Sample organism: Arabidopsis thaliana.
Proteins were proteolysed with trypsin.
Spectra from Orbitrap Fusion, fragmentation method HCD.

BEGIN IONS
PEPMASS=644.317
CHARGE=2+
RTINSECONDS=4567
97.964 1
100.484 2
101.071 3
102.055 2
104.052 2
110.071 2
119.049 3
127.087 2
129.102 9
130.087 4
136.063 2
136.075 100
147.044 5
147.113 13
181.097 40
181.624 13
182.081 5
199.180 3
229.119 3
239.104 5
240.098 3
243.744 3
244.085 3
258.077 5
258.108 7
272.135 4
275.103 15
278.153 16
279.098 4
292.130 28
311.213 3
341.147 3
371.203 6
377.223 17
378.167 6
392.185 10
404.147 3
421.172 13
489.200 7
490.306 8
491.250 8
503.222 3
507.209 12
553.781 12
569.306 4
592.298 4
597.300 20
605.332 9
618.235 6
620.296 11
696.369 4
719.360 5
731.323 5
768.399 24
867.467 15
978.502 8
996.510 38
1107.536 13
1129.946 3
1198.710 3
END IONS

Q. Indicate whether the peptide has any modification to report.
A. Modifications to report: none.

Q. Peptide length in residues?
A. The peptide has 10 residues.

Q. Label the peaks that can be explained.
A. y1 +K = 147.113 | y2 +M = 278.153 | y3 +V = 377.223 | y4 +I = 490.306 | y5 +D = 605.332 | y6 +Y = 768.399 | y7 +V = 867.467 | y8 +E = 996.510 | b2 +YQ = 292.130 | b3 +E = 421.172 | y1-H2O = 129.102 | y1-NH3 = 130.087 | y8-H2O = 978.502 | y9-NH3 = 1107.536 | y9-H2O++ = 553.781 | b2-NH3 = 275.103 | b3-NH3 = 404.147 | b4-NH3 = 503.222 | int(EV) = 229.119 | int(QE-H2O) = 240.098 | int(QE) = 258.108 | int(YD) = 279.098 | int(VYD) = 378.167 | int(EVY) = 392.185 | int(VYDI) = 491.250 | int(EVYD) = 507.209 | imm. Q = 101.071 | imm. E = 102.055 | imm. M = 104.052 | imm. Y = 136.075

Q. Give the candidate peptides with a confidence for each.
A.
#1 YQEVYDIVMK | 99%